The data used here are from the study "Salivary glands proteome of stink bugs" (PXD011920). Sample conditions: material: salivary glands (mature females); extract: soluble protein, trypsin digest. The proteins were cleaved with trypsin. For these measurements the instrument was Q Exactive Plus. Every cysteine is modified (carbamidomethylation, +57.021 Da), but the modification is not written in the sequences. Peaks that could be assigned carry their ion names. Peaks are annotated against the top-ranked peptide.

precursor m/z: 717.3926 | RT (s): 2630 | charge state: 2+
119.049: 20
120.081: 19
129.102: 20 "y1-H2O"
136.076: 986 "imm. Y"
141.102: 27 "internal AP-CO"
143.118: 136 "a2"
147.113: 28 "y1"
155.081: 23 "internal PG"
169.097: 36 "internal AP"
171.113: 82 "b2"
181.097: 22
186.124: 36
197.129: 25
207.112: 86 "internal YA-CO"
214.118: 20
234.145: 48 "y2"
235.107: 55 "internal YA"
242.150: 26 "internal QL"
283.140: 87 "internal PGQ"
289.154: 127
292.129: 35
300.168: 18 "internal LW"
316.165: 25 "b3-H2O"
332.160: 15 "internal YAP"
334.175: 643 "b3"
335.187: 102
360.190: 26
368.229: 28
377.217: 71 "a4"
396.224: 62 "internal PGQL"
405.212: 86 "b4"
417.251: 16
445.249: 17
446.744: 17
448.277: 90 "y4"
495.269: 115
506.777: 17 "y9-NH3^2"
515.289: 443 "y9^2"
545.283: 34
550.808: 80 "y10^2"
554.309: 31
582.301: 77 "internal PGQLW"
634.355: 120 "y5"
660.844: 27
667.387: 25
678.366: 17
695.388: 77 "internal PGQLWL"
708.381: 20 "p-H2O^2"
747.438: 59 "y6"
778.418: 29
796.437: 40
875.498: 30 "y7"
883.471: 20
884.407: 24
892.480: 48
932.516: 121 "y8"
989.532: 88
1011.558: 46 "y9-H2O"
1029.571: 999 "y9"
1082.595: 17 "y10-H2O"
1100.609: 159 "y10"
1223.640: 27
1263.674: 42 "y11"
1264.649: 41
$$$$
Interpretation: GLYAPGQLWLTSK
Posterior probability: 0.99
Elemental formula: C68H104N16O18
Calculated mass: 1432.7715 Da
Error: -0.6 ppm
Backbone bonds with an ion: 10 of 12